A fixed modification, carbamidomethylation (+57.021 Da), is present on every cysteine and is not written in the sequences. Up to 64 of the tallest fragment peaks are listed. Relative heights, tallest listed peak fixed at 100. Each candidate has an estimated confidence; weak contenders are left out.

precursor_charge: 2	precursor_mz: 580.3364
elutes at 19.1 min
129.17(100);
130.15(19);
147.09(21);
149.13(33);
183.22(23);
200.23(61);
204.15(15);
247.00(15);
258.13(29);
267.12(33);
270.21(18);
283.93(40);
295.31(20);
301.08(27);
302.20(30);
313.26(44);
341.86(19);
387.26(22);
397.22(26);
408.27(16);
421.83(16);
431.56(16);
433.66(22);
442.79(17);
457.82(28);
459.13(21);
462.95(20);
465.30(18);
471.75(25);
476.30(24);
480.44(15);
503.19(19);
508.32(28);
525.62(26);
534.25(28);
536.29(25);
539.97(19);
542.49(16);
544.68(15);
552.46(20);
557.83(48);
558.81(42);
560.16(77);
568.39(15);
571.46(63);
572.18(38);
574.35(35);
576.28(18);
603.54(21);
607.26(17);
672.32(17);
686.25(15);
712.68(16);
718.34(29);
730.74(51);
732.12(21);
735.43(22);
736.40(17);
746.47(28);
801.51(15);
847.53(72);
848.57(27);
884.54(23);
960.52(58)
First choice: AKLTATGEIAGK, probability 99%
Mods: none | Calculated monoisotopic mass: 1158.6608 Da | Share of listed intensity explained: 36% | Bond coverage: 6 of 11 | Source protein: LAO/AO transport system ATPase (Mchl_0342, B7KZ06) | Position in protein: 260-271 | Precursor neutral mass: 1158.658 Da | Stretches of unproven order: A1-K2, A5-T6, G7-A10
Explained peaks: 129.17 = y1-H2O, 147.09 = y1, 183.22 = b2-NH3, 200.23 = b2, 204.15 = y2, 295.31 = b3-H2O, 313.26 = b3, 397.22 = b4-NH3, 568.39 = b6-H2O, 571.46 = parent-H2O²⁺, 572.18 = parent-NH3²⁺, 574.35 = y6, 746.47 = y8, 847.53 = y9, 848.57 = y9 isotope, 960.52 = y10

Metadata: The sample analysed here came from Methylorubrum extorquens PA1. Sample conditions: strain: PA1; material: bacterial cells. Digestion was done with trypsin. Spectra were recorded on Orbitrap Fusion using HCD fragmentation. The fragment scans are low resolution (about ±0.5 m/z).